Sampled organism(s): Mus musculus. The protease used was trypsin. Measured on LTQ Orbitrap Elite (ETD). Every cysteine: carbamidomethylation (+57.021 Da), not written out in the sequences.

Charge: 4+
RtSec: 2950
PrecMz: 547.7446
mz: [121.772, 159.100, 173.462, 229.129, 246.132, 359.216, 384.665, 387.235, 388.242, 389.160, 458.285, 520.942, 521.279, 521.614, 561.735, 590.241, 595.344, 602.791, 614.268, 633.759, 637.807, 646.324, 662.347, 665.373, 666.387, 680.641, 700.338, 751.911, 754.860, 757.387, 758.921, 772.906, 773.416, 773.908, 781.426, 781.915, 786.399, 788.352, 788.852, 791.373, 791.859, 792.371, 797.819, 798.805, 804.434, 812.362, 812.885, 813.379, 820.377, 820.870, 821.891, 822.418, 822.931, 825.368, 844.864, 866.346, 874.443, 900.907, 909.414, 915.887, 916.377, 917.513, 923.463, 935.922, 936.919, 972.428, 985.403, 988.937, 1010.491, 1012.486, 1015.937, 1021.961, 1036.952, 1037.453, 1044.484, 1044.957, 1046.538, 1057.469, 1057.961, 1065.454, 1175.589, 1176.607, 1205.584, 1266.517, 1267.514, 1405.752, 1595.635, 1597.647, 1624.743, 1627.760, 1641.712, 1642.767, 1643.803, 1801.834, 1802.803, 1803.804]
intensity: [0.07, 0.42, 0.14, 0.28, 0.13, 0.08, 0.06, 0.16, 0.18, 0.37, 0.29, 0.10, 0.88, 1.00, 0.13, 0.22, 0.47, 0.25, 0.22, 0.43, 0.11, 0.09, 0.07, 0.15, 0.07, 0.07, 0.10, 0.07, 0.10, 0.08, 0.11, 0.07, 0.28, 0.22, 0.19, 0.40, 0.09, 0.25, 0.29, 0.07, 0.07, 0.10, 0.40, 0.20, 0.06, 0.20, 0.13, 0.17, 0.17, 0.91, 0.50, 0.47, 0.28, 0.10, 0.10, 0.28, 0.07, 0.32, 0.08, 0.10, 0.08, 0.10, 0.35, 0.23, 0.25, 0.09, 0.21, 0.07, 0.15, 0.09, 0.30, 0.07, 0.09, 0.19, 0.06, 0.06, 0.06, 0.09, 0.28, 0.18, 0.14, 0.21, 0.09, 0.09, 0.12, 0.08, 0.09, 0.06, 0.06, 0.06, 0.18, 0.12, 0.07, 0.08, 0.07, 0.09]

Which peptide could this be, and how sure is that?
1) NPCQPNPCHGSAPCHVLSR, secure

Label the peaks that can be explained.
z5 (595.34); c11++ (633.76); z1 (159.10); c14++ (797.82); c3 (389.16); z8 (923.46); z16++ (900.91); c18++ (1015.94); z14++ 13C (788.85); z4 (458.29); c15++ (866.35); c2 (229.13); z14++ (788.35); z11++ (602.79); c10++ (590.24); c5 (614.27); c8 (985.40); z9 (1010.49); c9++ (561.74); z2 (246.13); c11 13C (1267.51); c7 (825.37); c16++ (915.89); z11+H (1205.58); c11 (1266.52); c17++ (972.43); z16+H (1801.83); z3 (359.22)